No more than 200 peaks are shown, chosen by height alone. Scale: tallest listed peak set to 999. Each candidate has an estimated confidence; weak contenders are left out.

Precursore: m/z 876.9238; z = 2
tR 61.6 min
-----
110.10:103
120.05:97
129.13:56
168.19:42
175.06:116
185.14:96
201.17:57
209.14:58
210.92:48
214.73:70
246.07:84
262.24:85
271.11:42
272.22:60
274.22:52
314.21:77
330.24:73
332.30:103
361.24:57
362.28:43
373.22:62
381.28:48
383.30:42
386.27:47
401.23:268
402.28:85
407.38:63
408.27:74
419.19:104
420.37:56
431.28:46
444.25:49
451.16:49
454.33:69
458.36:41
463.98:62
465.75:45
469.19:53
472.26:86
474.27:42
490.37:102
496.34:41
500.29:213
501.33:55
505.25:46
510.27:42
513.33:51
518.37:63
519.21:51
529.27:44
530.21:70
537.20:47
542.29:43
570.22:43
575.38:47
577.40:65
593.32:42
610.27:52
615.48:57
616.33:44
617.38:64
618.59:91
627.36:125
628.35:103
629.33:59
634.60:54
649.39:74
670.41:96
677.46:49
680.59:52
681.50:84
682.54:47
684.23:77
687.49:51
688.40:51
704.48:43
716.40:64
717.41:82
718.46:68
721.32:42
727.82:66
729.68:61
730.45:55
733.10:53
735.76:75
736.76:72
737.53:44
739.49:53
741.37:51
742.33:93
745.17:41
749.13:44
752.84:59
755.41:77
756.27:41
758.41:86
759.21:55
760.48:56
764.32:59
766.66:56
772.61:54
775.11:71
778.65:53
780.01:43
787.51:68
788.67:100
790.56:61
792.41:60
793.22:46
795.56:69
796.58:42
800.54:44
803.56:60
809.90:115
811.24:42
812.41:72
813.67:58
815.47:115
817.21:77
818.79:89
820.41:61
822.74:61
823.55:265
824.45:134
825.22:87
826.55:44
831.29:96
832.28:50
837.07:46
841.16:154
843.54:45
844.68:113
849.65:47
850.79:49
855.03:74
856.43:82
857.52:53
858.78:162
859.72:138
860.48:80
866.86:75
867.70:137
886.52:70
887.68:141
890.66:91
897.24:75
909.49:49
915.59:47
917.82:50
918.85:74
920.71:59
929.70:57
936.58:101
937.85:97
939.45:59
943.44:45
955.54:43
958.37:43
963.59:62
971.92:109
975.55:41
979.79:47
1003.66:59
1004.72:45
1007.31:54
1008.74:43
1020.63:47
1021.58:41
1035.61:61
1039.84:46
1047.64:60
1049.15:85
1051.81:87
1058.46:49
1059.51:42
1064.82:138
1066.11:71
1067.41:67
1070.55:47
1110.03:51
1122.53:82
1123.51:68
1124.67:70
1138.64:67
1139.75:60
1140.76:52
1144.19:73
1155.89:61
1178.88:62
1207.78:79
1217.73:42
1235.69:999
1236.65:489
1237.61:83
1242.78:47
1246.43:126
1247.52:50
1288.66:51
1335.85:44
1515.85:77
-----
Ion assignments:
ion	m/z
y(1)	175.06
y(2)	262.24
y(5)	577.40
y(12)	1138.64
y(13)	1235.69
y(13)(2+)	618.59
b(2)	185.14
b(3)	332.30
b(4)	419.19
b(5)	518.37
b(6)	615.48
y(7)-18	717.41
b(3)-18	314.21
b(4)-18	401.23
b(5)-18	500.29
a(5)	490.37
immonium F	120.05
b(4)-18 iso1	402.28
b(5)-18 iso1	501.33
y(12) iso1	1139.75
y(13) iso1	1236.65
Likeliest peptide: SPFSVPSSSAASALSDSR
Probability correct: 99%
Calculated mass: 1751.8326 Da | Error: +0.3 ppm | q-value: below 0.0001 | Protein: Uncharacterized protein (TGME49_297830, S8FEG9) | Location: 99-116

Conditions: Sample source (organism): Toxoplasma gondii. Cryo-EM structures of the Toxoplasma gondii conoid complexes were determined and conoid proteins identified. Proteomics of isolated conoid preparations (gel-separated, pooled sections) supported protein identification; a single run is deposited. Protease for the digest: trypsin. The instrument in this experiment was Orbitrap Eclipse. Low-resolution MS/MS; allow 0.5 m/z on fragment masses.